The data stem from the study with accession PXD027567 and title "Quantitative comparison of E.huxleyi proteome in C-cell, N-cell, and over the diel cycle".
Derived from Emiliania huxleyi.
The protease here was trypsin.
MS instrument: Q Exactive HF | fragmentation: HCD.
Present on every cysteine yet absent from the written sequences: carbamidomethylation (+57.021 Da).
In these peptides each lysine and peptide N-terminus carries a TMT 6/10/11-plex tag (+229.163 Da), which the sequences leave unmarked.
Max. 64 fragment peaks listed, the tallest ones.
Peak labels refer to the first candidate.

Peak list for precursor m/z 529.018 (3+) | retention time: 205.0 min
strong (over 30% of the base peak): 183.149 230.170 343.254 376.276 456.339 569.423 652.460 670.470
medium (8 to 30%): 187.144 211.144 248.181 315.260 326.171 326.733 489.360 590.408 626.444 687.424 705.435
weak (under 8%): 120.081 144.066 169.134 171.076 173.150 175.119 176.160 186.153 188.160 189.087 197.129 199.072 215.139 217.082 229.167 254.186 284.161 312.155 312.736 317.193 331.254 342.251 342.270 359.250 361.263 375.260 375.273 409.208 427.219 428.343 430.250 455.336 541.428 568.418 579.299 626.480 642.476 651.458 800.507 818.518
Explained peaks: {"y1 +K": 376.276, "y2 +L": 489.360, "y3 +T": 590.408, "y4 +D": 705.435, "y5 +L": 818.518, "b1 +I": 343.254, "b2 +L": 456.339, "b3 +I": 569.423, "b4 +T": 670.470, "y1-NH3": 359.250, "y4-H2O": 687.424, "y5-H2O": 800.507, "b4-H2O": 652.460, "a1": 315.260, "a2": 428.343, "a3": 541.428, "a4": 642.476, "int(PL-CO)": 183.149, "int(IT-CO)": 187.144, "int(DT-CO)": 189.087, "int(IT-H2O)": 197.129, "int(DT-H2O)": 199.072, "int(PL)": 211.144, "int(IT)": 215.139, "int(DT)": 217.082, "int(PLD)": 326.171, "int(TPLD)": 427.219, "tag ion": 230.170}
Peptide: ILITPLDTLK
Estimated probability: 99%
Mods: only the fixed ones; Residues the ladder does not order: none